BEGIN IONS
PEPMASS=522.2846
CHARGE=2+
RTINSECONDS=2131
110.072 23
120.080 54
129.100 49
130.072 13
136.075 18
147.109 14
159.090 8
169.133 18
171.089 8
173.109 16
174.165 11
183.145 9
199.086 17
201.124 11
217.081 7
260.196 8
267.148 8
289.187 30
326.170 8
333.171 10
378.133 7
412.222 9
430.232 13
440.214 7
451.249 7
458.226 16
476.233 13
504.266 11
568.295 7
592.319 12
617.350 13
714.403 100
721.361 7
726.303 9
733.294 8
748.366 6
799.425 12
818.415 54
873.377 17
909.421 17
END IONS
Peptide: ESLPLDELK (0.99)
Chemical formula: C46H78N10O17
Mass error: +0.0 ppm
Neutral mass: 1042.555 Da
Residues whose order the peaks leave open: E1-S2, D6-E7, L8-K9
Identified fragments:
| m/z | ion |
|---|---|
| 129.100 | y1-H2O+ |
| 217.081 | b2+ |
| 260.196 | y2+ |
| 326.170 | int. PLD |
| 504.266 | y4+ |
| 568.295 | int. PLDEL |
| 617.350 | y5+ |
| 714.403 | y6+ |

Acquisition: Proteolysis: trypsin.